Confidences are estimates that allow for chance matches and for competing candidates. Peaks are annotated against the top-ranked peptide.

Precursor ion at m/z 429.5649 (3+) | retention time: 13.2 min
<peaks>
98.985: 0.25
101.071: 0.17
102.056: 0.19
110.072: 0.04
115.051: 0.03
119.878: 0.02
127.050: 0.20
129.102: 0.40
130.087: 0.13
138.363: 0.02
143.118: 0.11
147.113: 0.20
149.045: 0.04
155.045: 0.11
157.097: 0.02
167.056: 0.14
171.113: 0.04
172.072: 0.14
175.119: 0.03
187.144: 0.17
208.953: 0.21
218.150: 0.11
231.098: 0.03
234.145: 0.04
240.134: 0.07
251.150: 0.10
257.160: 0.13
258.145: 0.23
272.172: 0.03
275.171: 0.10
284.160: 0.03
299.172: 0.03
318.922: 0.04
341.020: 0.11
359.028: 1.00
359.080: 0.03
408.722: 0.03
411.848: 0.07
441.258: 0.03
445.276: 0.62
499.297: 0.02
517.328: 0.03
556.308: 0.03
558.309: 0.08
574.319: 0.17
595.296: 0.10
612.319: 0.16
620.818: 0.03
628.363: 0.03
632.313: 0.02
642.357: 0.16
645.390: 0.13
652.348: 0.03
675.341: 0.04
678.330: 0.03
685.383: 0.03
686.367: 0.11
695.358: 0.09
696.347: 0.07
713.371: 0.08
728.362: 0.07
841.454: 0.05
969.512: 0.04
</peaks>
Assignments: 147.113 = y1, 275.171 = y2, 445.276 = y4, 574.319 = y5, 558.309 = y10^2, 172.072 = b2, 441.258 = b4, 612.319 = b6, 713.371 = b7, 129.102 = y1-H2O, 130.087 = y1-NH3, 258.145 = y2-NH3, 556.308 = y5-H2O, 155.045 = b2-NH3, 595.296 = b6-NH3, 695.358 = b7-H2O, 696.347 = b7-NH3, 257.160 = a3, 299.172 = int. GLQ, 101.071 = Q immonium, 102.056 = E immonium
Assignment: GNLRGNTEGLQK 0.99
Calculated monoisotopic mass: 1285.6739 Da; Source protein: Apolipoprotein A-IV (APOA4, P06727); Position in protein: 276-287; Neutral mass: 1285.673 Da

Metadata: The biological source of the sample is Homo sapiens. Recorded for this sample: material: depleted plasma; treatment: adalimumab; clinical group: axial spondyloarthritis, non-responder. Protease used: trypsin. Instrument used: Q Exactive HF.